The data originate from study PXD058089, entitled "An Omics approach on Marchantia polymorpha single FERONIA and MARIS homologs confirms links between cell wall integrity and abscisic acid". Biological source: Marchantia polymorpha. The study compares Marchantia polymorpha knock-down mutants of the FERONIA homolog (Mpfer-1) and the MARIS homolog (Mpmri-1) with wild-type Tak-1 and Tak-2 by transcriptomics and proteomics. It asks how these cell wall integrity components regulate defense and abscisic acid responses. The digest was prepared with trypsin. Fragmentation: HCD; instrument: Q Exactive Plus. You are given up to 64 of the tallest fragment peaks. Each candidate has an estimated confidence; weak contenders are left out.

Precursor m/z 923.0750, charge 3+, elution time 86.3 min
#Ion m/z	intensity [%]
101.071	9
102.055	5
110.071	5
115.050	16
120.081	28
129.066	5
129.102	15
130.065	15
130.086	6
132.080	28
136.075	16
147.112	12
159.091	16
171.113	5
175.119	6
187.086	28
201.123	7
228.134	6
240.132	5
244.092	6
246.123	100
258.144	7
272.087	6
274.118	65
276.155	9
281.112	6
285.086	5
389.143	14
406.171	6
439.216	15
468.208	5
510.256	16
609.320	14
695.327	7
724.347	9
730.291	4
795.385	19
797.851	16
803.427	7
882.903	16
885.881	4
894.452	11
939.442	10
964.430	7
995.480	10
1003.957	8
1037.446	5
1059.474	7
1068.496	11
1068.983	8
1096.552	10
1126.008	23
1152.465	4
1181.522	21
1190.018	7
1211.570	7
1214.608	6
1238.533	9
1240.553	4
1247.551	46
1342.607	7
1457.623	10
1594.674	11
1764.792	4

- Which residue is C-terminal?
  Lysine [K].

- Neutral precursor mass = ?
  Neutral mass: 2766.203 Da; formula: (m/z − 1.00728) × 3.

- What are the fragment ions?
  - 147.11: y1 +K
- 276.16: y2 +E
- 439.22: y3 +Y
- 510.26: y4 +A
- 609.32: y5 +V
- 724.35: y6 +D
- 795.39: y7 +A
- 894.45: y8 +V
- 995.48: y9 +T
- 1096.55: y10 +T
- 1211.57: y11 +D
- 1342.61: y12 +M
- 1457.62: y13 +D
- 1594.67: y14 +H
- 797.85: y14++
- 1764.79: y16 +GL
- 882.90: y16++
- 939.44: y17++ +L
- 1003.96: y18++ +E
- 1068.50: y19++ +E
- 1126.01: y20++ +D
- 1190.02: y21++ +Q
- 1247.55: y22++ +D
- 274.12: b2 +SW
- 389.14: b3 +D
- 129.10: y1-H2O
- 130.09: y1-NH3
- 258.14: y2-H2O
- 130.07: y2-NH3++
- 1059.47: y19-H2O++
- 1181.52: y21-NH3++
- 1238.53: y22-H2O++
- 246.12: a2
- 171.11: int LG
- 201.12: int TV
- 244.09: int DQ
- 101.07: immonium Q
- 102.06: immonium E
- 110.07: immonium H
- 136.08: immonium Y
- 159.09: immonium W

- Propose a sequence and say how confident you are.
  SWDQDEELGLHDMDTTVADVAYEK
Posterior probability: 99%
Other candidates: none close

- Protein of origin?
  Zinc finger ZPR1-type domain-containing protein (Mp_3g09550, A0AAF6AZ30), residues 480 to 503 (not unique: other genes encoding it, 1).

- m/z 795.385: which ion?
  The ion y7 gives the peak at m/z 795.385; it corresponds to the last 7 residues (ADVAYEK), charge 1+.

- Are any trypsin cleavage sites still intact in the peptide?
  None present.